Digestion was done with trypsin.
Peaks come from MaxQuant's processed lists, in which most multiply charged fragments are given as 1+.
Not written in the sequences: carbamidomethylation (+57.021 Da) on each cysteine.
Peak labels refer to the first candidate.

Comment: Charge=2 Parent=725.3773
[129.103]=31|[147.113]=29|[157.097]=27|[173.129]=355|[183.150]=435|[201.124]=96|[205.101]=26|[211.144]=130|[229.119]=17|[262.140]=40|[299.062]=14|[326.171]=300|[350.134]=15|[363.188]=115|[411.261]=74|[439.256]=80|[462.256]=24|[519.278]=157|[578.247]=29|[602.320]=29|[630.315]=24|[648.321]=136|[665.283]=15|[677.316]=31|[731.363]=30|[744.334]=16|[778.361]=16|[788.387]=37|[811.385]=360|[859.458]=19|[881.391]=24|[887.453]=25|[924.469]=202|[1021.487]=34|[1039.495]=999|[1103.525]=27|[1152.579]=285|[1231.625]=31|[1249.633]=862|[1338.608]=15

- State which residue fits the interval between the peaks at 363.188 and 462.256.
  A difference of 99.068 is observed; it matches valine (V), residue mass 99.068.

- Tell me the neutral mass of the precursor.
  (m/z − 1.00728) × 2 = 1448.740 Da.

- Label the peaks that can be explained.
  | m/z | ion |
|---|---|
| 147.113 | y1 +K |
| 262.140 | y2 +D |
| 363.188 | y3 +T |
| 462.256 | y4 +V |
| 519.278 | y5 +G |
| 648.321 | y6 +E |
| 811.385 | y7 +Y |
| 924.469 | y8 +I |
| 1039.495 | y9 +D |
| 1152.579 | y10 +I |
| 1249.633 | y11 +P |
| 201.124 | b2 +TV |
| 411.261 | b4 +PI |
| 129.103 | y1-H2O |
| 630.315 | y6-H2O |
| 1021.487 | y9-H2O |
| 1231.625 | y11-H2O |
| 173.129 | a2 |
| 157.097 | GV internal |
| 183.150 | PI-CO internal |
| 211.144 | PI internal |
| 229.119 | ID internal |
| 326.171 | PID internal |
| 350.134 | YEG internal |
| 439.256 | PIDI internal |
| 602.320 | PIDIY internal |
| 731.363 | PIDIYE internal |

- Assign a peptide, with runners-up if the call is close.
  TVPIDIYEGVTDK
Reliability: 99%

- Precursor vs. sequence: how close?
  Error in ppm: +0.1 (calculated m/z 725.3772).

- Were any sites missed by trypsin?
  No missed sites.